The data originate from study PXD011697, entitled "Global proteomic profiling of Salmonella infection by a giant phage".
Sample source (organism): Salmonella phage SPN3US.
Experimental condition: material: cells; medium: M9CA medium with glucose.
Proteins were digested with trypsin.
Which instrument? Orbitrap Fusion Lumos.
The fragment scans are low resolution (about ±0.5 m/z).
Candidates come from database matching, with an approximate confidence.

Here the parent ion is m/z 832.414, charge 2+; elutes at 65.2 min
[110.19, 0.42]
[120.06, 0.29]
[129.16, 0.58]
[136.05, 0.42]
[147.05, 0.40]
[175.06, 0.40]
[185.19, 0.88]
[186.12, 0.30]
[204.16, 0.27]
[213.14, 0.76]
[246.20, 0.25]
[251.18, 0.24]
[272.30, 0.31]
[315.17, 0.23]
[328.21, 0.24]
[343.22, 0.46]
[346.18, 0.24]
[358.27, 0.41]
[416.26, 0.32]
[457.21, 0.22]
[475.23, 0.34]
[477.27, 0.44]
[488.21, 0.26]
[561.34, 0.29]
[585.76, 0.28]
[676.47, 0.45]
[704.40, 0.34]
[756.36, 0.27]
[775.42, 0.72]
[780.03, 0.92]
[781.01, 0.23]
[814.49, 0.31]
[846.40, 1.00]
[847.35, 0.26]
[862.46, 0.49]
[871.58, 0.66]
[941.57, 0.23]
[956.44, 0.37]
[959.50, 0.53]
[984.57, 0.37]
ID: IVEESM(+15.99)IAANLC(+57.02)AAR [50%] / IVEESM(+15.99)IAANIC(+57.02)AAR [50%]
Measured neutral mass: 1662.813 Da
Peak annotations (top candidate): 175.06 [y1], 246.20 [y2], 477.27 [y4], 704.40 [y6], 775.42 [y7], 846.40 [y8], 959.50 [y9], 213.14 [b2], 185.19 [a2], 847.35 [y8 isotope]